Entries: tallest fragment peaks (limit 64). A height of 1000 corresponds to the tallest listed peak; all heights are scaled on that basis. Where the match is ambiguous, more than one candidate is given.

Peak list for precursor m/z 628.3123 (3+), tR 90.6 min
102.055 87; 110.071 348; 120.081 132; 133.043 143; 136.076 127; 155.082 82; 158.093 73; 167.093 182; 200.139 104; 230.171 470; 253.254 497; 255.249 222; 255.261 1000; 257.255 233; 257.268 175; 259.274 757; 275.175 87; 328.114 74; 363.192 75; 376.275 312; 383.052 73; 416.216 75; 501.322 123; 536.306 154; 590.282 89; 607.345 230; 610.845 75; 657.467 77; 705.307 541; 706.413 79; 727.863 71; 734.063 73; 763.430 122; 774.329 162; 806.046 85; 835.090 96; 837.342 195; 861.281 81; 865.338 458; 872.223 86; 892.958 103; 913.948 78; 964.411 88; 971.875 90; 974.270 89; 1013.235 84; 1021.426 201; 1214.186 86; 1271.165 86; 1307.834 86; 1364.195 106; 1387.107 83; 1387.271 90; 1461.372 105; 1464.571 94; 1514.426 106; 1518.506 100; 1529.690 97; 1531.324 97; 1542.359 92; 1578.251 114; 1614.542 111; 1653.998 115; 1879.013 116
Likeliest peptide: [+229.1629]-C[+57.0215]EADC[+57.0215]VGVGVAC[+57.0215]K[+229.1629]
Est. probability: 99%
Other contenders: none
Modified residues: a TMT 6/10/11-plex tag on the N-terminus, carbamidomethylation on C1, carbamidomethylation on C5, carbamidomethylation on C12 and a TMT 6/10/11-plex tag on K13 | Formula: C71[13C]8H133N19[15N]2O25S3 | Theoretical neutral mass: 1881.9153 Da | Precursor error: -0.1 ppm | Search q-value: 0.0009 | Organism: Mytilus galloprovincialis
Fragment assignments:
* 102.055 = immonium E
* 133.043 = immonium C(cam)
* 230.171 = intact tag
* 376.275 = y1
* 536.306 = y2
* 590.282 = b3
* 607.345 = y3
* 705.307 = b4
* 706.413 = y4
* 763.430 = y5
* 837.342 = a5
* 865.338 = b5
* 964.411 = b6
* 1021.426 = b7

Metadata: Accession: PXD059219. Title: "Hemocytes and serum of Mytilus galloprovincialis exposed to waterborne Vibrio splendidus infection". The sample was sourced from Mytilus galloprovincialis. Conditions of this sample: run type: fraction series; material: hemocytes; tmt mix: 5 control and 5 Vibrio splendidus infected pools; fraction: high pH fraction 4. The peptides come from proteins digested with trypsin. The instrument was LTQ Orbitrap Elite.